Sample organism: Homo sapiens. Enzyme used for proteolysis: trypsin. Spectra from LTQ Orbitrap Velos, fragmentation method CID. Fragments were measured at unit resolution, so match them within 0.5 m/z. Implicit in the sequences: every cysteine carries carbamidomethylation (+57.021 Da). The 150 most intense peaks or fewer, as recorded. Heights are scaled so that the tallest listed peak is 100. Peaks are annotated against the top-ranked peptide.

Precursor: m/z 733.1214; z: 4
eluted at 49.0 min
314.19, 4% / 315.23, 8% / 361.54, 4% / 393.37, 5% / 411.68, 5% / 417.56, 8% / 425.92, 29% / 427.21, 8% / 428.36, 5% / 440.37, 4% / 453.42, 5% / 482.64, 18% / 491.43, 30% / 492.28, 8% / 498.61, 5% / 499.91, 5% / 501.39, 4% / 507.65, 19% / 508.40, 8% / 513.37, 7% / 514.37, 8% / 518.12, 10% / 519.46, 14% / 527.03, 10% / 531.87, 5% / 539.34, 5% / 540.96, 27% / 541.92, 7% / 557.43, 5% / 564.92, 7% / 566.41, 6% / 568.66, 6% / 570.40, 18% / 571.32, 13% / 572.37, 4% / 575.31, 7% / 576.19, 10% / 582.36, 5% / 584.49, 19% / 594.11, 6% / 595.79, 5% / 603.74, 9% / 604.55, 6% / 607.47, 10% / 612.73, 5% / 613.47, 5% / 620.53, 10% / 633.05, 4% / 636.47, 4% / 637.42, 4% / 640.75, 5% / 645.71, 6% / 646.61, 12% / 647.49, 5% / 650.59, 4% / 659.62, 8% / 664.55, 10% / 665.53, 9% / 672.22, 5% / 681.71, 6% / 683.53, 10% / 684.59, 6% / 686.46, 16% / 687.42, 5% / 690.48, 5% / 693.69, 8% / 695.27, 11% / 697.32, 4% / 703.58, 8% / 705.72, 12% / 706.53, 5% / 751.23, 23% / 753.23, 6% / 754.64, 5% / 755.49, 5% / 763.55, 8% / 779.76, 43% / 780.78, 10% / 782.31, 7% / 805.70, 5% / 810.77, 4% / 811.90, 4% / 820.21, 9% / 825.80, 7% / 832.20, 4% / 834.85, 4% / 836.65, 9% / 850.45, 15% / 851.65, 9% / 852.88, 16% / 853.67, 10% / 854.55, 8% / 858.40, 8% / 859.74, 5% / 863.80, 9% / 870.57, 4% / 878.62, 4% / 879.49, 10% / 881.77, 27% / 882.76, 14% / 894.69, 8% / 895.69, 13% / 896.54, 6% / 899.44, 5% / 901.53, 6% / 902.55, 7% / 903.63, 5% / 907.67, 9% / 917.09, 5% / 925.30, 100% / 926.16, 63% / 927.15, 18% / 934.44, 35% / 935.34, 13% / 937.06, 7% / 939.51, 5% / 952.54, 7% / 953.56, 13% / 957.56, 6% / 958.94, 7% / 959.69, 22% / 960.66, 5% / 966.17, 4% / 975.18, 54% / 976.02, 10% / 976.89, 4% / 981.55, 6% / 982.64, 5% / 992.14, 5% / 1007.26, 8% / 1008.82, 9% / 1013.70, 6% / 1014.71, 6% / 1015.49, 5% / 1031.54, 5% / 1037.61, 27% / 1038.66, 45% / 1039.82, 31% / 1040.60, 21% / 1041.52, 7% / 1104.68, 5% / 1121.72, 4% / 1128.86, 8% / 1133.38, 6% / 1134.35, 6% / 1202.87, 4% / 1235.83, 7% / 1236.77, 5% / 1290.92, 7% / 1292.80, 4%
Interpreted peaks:
y3 +VFK	393.37
y5 +TI	607.47
y8 +YKD	1013.70
y13²⁺	779.76
y16²⁺ +SGF	925.30
y17²⁺ +V	975.18
y25³⁺	934.44
b4	440.37
b9	981.55
b9²⁺	491.43
b10²⁺ +V	540.96
b11²⁺ +S	584.49
b13²⁺ +GF	686.46
b15²⁺ +GP	763.55
b16²⁺ +I	820.21
b8²⁺ or y7²⁺	425.92
y7 or b8	850.45
b9 13C	982.64
Call: KPDVSHGEMVSGFGPIYN[+0.9840]YKDTIVFK
Chance of being right: 0.75
Also possible: KPDVSHGEMVSGFGPIYNYKDTIVFK via the M+1 peak (0.15)
A deamidated peptide is hard to tell from a heavier isotope of the unmodified one.
Taxon: Homo sapiens | Observed mass: 2928.456 Da